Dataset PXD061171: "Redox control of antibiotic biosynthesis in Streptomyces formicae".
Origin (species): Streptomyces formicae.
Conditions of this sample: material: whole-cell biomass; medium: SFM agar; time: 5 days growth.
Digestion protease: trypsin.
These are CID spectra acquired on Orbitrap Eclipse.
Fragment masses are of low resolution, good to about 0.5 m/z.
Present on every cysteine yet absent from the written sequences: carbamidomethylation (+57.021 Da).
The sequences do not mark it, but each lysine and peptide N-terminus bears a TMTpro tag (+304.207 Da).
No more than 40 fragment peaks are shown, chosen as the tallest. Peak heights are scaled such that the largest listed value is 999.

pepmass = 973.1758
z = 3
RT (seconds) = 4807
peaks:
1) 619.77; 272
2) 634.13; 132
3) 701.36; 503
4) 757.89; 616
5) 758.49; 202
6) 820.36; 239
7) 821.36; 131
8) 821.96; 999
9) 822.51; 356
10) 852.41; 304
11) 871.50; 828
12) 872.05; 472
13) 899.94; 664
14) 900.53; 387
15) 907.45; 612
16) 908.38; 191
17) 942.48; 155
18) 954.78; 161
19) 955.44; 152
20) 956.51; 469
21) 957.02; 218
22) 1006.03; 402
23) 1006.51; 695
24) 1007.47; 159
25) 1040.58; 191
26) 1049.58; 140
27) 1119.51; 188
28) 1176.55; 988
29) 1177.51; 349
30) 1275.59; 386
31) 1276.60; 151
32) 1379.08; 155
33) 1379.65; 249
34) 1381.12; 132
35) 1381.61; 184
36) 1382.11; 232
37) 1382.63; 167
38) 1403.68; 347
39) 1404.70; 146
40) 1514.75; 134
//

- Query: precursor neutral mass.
  2916.506 Da, from (m/z − 1.00728) × 3.

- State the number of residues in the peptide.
  Number of residues: 21.

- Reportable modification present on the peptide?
  No, there is none to report.

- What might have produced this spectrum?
  #1 KDEAGEYIQVGIVSWGNGCAR, 0.99

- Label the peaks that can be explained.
  821.96 -> b9^2+; 1176.55 -> y11; 871.50 -> b10^2+; 1006.51 -> y9; 899.94 -> b11^2+; 757.89 -> b8^2+; 907.45 -> y8; 701.36 -> b7^2+; 956.51 -> b12^2+; 1006.03 -> b13^2+; 1275.59 -> y12; 1177.51 -> y11 iso1; 1403.68 -> y13; 852.41 -> b2; 619.77 -> b6^2+; 820.36 -> y7; 908.38 -> y8 iso1; 1040.58 -> b14-H2O^2+; 1119.51 -> y10; 1007.47 -> y9 iso1; 1276.60 -> y12 iso1; 1404.70 -> y13 iso1; 1049.58 -> b14^2+; 1514.75 -> b8; 634.13 -> y6; 821.36 -> y7 iso1

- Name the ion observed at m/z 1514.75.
  The ion b8 accounts for m/z 1514.75: the first 8 residues (KDEAGEYI), charge 1+.

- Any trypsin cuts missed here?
  Missed sites: 1, after K1.

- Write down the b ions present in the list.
  b2, b6, b7, b8, b9, b10, b11, b12, b13 and b14.

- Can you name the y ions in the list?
  y6, y7, y8, y9, y10, y11, y12 and y13.